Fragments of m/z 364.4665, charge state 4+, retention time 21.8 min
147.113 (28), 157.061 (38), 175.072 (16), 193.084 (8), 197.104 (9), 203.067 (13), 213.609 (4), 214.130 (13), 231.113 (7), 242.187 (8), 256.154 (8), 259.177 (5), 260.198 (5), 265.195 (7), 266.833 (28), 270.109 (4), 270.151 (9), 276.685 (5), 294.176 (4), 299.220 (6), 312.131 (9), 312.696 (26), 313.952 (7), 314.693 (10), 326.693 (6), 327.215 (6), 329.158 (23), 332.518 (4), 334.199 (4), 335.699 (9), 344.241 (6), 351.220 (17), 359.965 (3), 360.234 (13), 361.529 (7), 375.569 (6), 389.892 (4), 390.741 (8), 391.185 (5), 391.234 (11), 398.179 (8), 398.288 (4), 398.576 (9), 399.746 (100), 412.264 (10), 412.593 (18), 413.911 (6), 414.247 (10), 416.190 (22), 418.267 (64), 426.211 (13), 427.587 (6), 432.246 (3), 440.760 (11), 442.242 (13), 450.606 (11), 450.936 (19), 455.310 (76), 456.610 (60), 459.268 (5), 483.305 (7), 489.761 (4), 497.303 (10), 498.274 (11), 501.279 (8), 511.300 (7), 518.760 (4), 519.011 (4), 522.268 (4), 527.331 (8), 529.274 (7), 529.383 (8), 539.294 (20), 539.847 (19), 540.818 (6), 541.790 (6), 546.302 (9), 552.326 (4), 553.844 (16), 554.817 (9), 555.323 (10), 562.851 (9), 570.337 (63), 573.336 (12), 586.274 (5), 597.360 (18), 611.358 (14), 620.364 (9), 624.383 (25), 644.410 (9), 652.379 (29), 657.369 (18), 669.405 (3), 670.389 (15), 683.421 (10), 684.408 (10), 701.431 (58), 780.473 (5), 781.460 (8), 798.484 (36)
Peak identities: y1 = 147.113; a2 = 175.072; b2 = 203.067; int. GR = 214.130; y2-H2O = 242.187; y2 = 260.198; y4++ = 265.195; y7+++ = 266.833; int. PGD = 270.109; y11++++ = 313.952; int. GRL = 327.215; int. DGR = 329.158; y6++ = 351.220; parent-H2O++++ = 359.965; b10+++ = 361.529; y7-H2O++ = 390.741; y7-NH3++ = 391.234; b4-H2O = 398.179; int. RLK = 398.288; y7++ = 399.746; b4 = 416.190; y11+++ = 418.267; int. PGDR = 426.211; int. DGRL = 442.242; int. GRLK = 455.310; y12+++ = 456.610; a5 = 501.279; b5 = 529.274; y4 = 529.383; int. PGDRL = 539.294; b10++ = 541.790; y5 = 644.410; int. PGDRLI = 652.379; b6 = 657.369; y6-H2O = 683.421; y12++ = 684.408; y6 = 701.431; y7-H2O = 780.473; y7-NH3 = 781.460; y7 = 798.484
Interpretation: SDGRLKPGDRLIK - 99%
Modified residues: none | Theoretical neutral mass: 1453.8365 Da | Precursor error: +0.3 ppm | Intensity explained: 56% | Observed mass: 1453.837 Da | Order not fixed by the main ion series: G3-R4

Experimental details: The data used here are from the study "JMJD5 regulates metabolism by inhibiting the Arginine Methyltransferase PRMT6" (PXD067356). The study's record names Homo sapiens and Mus musculus. Conditions of this sample: genotype: JMJD5 wild type. Digest: trypsin. Spectra were acquired by HCD fragmentation; the instrument was Orbitrap Fusion Lumos.